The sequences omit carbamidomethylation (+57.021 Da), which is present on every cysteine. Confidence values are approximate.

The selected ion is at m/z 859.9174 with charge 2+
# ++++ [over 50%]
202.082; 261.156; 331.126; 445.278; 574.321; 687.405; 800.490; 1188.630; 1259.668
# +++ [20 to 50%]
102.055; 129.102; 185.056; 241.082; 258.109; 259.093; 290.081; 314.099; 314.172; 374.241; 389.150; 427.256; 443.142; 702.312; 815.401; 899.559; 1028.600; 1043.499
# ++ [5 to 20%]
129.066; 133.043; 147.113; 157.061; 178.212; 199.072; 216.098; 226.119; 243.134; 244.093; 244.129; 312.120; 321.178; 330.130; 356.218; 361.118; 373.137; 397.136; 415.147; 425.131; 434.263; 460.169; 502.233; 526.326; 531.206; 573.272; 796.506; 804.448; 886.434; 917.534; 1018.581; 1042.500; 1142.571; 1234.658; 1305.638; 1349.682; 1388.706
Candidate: SNEEACEVIIEAINK (0.99)
Formula: C71H119N19O28S
Precursor mass error: +0.6 ppm
Backbone bonds with an ion: 13 of 14
Order taken from the database: S1-N2
Matched peaks:
immonium E 102.06
y1-H2O 129.10
immonium C(cam) 133.04
y1 147.11
b2-NH3 185.06
b2 202.08
int NE-CO 216.10
int EE-H2O 241.08
int IE 243.13
int NE 244.09
y2-NH3 244.13
int EE 259.09
y2 261.16
int CE 290.08
int EEA-H2O 312.12
b3-NH3 314.10
int IEA 314.17
int EEA 330.13
b3 331.13
int IIE 356.22
int EAC 361.12
int NEE 373.14
y3 374.24
int CEV 389.15
int IIEA 427.26
b4-NH3 443.14
y4 445.28
b4 460.17
int CEVI 502.23
b5 531.21
y5 574.32
y6 687.41
y7 800.49
y8 899.56
y9 1028.60
y10 1188.63
y11 1259.67
y12 1388.71

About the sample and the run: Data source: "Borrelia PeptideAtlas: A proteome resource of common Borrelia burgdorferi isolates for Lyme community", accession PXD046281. Organism of origin: Borreliella burgdorferi. Experimental condition: run type: fraction series; strain: B31-5A4; extract: total proteome, high pH reversed-phase fractionation; fraction: fraction 10.